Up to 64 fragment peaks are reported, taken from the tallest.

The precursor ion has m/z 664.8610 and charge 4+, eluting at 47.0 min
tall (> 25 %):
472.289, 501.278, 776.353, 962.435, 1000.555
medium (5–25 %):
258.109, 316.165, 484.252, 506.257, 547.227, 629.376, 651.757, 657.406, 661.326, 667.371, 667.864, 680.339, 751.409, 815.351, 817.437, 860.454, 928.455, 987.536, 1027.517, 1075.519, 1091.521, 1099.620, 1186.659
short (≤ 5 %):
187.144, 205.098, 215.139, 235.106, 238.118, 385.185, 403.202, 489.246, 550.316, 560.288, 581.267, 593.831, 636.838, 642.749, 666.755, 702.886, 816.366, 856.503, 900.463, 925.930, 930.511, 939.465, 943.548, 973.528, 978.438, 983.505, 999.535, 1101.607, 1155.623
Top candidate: KGEEHSFIVKPAFSVGSNLKPSAAR (almost certain, 99%)
PTMs: none
Formula: C119H190N34O35
Mass error: +0.6 ppm
Intensity explained: 47%
What each peak is: internal-SF = 235.106 | internal-PAF = 316.165 | internal-PAFS = 403.202 | y5-NH3 = 484.252 | y5 = 501.278 | y11++ = 550.316 | b5 = 581.267 | y12++ = 593.831 | y6 = 629.376 | y13++ = 667.371 | y14++ = 702.886 | y15++ = 751.409 | y8 = 856.503 | a8 = 900.463 | b8 = 928.455 | y9 = 943.548 | a9 = 999.535 | y10 = 1000.555 | b9 = 1027.517 | y11 = 1099.620 | b10 = 1155.623 | y12 = 1186.659

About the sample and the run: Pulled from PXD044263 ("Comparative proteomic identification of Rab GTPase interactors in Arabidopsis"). The specimen is from Arabidopsis thaliana. The sample: strain: Col-0; material: roots; treatment: naphthyl acetic acid; dose: 5 µM; time: 3 days after treatment (17 days growth); medium: 0.3x Murashige and Skoog, 1% sucrose, liquid; extract: anti-GFP co-immunoprecipitation of crosslinked microsomes. The protease used was trypsin. Spectra from Q Exactive.